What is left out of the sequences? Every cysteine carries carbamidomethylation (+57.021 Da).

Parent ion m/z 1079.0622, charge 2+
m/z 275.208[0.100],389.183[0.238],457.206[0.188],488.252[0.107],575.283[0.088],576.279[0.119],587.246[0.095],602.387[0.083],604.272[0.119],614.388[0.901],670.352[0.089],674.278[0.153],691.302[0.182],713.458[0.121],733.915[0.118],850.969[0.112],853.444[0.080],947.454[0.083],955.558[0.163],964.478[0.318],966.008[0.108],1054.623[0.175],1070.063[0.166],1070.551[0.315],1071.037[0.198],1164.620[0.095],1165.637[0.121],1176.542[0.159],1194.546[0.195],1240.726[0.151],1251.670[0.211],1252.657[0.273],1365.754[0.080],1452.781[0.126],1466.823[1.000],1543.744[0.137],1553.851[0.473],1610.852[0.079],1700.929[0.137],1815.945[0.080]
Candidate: NLNDFSPESVVNQVPELKK
ID confidence: secure
Other candidates: none
PTMs: none | Elemental formula: C95H153N25O32 | Calculated mass: 2156.1113 Da | Explained intensity: 65% | Bonds covered: 10 of 18 | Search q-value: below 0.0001 | Species: Myxococcus xanthus | Measured neutral mass: 2156.110 Da | Order not fixed by the main ion series: N1-N3, P7-E8, S9-V10, N12-Q13, P15-L17
Peak labels:
mz,ion
275.208,y2
457.206,b4
576.279,a5
587.246,b5-NH3
604.272,b5
614.388,y5
674.278,b6-NH3
691.302,b6
713.458,y6
733.915,y13^2
850.969,y15^2
955.558,y8
1054.623,y9
1070.063,p-H2O^2
1070.551,p-NH3^2
1240.726,y11
1466.823,y13
1543.744,b14
1553.851,y14
1700.929,y15
1815.945,y16

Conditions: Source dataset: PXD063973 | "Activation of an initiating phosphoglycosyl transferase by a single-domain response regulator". Derived from Myxococcus xanthus DK 1622. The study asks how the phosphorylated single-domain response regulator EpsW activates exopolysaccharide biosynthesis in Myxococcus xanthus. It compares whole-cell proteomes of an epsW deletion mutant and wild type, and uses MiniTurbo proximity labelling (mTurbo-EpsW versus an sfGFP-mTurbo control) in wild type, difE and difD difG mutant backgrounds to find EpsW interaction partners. Peptides were produced with trypsin as the protease. The peptide ions were fragmented by HCD; the mass spectrometer was Orbitrap Exploris 480.